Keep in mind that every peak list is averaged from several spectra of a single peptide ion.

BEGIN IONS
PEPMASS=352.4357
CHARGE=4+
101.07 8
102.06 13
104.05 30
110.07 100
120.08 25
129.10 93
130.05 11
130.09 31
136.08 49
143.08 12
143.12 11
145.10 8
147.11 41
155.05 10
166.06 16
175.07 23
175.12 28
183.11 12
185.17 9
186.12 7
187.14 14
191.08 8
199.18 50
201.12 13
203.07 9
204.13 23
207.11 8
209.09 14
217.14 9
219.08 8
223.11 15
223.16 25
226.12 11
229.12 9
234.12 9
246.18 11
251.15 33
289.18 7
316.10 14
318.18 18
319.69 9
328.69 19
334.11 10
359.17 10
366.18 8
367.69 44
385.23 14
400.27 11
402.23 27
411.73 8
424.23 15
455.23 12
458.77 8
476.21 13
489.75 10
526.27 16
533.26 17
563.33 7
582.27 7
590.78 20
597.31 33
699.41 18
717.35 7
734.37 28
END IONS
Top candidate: IIDSMIHAAHNGK, high
Mods: none
Molecular formula: C60H99N19O18S
Theoretical neutral mass: 1405.7136 Da
Matched intensity: 64%
Fragment matches: 104.05: M immonium; 110.07: H immonium; 129.10: y1-H2O; 130.09: y1-NH3; 143.08: AA internal; 147.11: y1; 175.07: DS-CO internal; 186.12: y2-H2O; 191.08: SM-CO internal; 199.18: a2; 201.12: ID-CO internal; 203.07: DS internal; 204.13: y2; 219.08: SM internal; 223.16: IH-CO internal; 229.12: ID internal; 251.15: IH internal; 316.10: DSM-H2O internal; 318.18: y3; 334.11: DSM internal; 359.17: y7-NH3 2+; 367.69: y7 2+; 424.23: y8 2+; 455.23: y4; 489.75: y9 2+; 526.27: y5; 533.26: y10 2+; 582.27: y11-NH3 2+; 590.78: y11 2+; 597.31: y6; 717.35: y7-NH3; 734.37: y7

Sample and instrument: The analysed material came from Escherichia coli. Fragmentation used: HCD.